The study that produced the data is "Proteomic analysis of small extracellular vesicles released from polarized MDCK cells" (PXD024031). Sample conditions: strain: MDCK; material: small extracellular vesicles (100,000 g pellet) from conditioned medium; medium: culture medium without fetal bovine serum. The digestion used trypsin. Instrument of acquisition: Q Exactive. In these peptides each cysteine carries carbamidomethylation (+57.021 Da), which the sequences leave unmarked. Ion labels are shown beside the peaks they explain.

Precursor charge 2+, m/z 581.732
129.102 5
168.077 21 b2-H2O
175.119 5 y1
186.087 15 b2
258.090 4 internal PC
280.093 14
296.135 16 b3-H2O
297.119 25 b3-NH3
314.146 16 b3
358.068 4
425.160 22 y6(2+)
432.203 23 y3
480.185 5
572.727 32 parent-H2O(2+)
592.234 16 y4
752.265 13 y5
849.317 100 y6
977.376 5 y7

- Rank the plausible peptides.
  QGQPCCPCR
Reliability: very high
Also possible: none close

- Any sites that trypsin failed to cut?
  Zero.

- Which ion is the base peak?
  For m/z 849.317, the assignment is y6: the last 6 residues (PCCPCR), charge 1+.

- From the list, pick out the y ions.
  y1, y3, y4, y5, y6 and y7.